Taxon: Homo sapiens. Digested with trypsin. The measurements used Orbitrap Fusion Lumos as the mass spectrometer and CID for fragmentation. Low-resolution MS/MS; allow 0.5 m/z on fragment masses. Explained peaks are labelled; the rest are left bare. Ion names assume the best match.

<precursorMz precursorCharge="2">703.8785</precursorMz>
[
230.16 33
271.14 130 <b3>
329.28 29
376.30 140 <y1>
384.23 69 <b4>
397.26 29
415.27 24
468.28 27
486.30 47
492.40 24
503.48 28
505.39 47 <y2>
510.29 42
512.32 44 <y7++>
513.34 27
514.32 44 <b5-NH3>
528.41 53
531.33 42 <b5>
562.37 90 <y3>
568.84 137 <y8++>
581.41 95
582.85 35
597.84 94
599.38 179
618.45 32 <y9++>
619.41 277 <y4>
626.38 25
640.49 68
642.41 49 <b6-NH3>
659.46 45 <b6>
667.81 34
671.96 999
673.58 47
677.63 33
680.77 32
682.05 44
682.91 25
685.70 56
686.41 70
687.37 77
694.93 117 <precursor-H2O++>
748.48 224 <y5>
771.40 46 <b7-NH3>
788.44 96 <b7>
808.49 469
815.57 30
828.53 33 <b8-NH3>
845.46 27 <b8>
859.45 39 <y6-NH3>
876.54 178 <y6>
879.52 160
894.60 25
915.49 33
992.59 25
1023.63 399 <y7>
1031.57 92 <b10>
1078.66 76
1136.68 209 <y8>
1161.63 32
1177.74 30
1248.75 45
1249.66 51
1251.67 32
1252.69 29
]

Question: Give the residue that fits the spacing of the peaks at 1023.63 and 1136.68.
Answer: They sit 113.05 apart, and that matches leucine or isoleucine (L/I) (residue mass 113.08).

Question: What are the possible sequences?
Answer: NGVIFQEGGEK[TMT6plex] - 99%

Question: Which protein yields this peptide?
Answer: THO complex subunit 2 (THOC2, Q8NI27), residues 751 to 761.